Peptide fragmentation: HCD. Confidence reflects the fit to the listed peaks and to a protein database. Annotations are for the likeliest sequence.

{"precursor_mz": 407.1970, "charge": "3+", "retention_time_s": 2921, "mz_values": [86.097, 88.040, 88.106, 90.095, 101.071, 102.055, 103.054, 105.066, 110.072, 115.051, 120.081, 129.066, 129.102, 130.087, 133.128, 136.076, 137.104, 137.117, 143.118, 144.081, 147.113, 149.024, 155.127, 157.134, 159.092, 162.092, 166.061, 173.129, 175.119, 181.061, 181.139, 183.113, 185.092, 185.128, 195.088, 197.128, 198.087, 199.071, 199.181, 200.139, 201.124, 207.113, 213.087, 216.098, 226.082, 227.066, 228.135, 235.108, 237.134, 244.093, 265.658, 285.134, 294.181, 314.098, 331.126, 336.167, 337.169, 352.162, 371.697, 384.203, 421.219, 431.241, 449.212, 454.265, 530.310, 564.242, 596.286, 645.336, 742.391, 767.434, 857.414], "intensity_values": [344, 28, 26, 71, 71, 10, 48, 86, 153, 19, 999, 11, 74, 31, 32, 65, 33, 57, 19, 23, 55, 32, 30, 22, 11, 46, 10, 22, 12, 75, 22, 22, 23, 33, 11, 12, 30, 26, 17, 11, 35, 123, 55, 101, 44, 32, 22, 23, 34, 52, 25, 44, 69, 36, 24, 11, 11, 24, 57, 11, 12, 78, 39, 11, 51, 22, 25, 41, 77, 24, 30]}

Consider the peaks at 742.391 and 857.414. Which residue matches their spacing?
A gap of 115.023 fits aspartate (D), residue mass 115.027.

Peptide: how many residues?
Residue count: 10.

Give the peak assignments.
m/z 88.04: immonium D
m/z 101.07: immonium Q
m/z 110.07: immonium H
m/z 120.08: immonium F
m/z 129.10: y1-H2O
m/z 130.09: y1-NH3
m/z 147.11: y1
m/z 185.09: internal DP-CO
m/z 198.09: internal SQ-H2O
m/z 207.11: a2
m/z 213.09: internal DP
m/z 216.10: internal SQ
m/z 235.11: b2
m/z 237.13: internal VH
m/z 244.09: internal QD
m/z 265.66: y4++
m/z 285.13: internal HF
m/z 294.18: y2
m/z 331.13: internal SQD
m/z 352.16: internal DVH
m/z 371.70: y6++
m/z 384.20: internal VHF
m/z 431.24: y3
m/z 449.21: internal PDVH
m/z 530.31: y4
m/z 596.29: internal PDVHF
m/z 645.34: y5
m/z 742.39: y6
m/z 857.41: y7

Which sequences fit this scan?
FSQDPDVHFK, 0.99

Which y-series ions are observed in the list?
y1, y2, y3, y4, y5, y6 and y7.

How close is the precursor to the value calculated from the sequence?
theoretical_mz=407.1963; error=+1.8 ppm.

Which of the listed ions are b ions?
b2.

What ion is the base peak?
Peak m/z 120.081 -> immonium F: the immonium ion of phenylalanine.